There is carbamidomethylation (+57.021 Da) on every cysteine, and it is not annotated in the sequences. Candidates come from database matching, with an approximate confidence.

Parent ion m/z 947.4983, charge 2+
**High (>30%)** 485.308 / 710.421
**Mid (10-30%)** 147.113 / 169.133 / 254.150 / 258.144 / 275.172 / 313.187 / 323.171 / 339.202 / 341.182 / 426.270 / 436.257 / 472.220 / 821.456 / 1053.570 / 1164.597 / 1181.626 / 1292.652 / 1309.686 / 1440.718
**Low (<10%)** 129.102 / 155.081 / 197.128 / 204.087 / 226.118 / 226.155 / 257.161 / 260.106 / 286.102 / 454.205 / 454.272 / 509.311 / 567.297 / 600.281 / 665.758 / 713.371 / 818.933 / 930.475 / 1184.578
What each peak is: [(147.11, "y1"), (275.17, "y2"), (485.31, "y4"), (710.42, "y6"), (1053.57, "y9"), (1181.63, "y10"), (1309.69, "y11"), (1440.72, "y12"), (818.93, "y14^2+"), (258.14, "b3"), (454.27, "b5"), (713.37, "b7"), (1184.58, "b11"), (129.10, "y1-H2O"), (257.16, "y2-H2O"), (821.46, "y7-NH3"), (1164.60, "y10-NH3"), (1292.65, "y11-NH3"), (436.26, "b5-H2O"), (567.30, "b6-H2O"), (426.27, "a5"), (155.08, "int. GP"), (169.13, "int. PV-CO"), (197.13, "int. PV"), (226.12, "int. QP"), (254.15, "int. GPV"), (260.11, "int. MQ"), (323.17, "int. PQP"), (339.20, "int. QPL"), (341.18, "int. SGPV")]
Proposed peptide: LSGPVMQQSQQPQPLQK (0.99)
Intensity explained: 86%
Backbone bonds with an ion: 9 of 16
Protein match: Methylcytosine dioxygenase TET2 (TET2, Q6N021)
Location: 1517-1533
Residues whose order the peaks leave open: L1-G3, P4-V5, S9-Q11, P12-Q13, P14-L15

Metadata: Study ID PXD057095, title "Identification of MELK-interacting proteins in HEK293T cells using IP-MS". Biological source: Homo sapiens. Sample conditions: strain: HEK293T; material: cell lysate; extract: anti-FLAG immunoprecipitate, 3×FLAG peptide eluate; time: 48 h after transfection. Proteins were proteolysed with trypsin. Instrument = Q Exactive HF; fragmentation = HCD.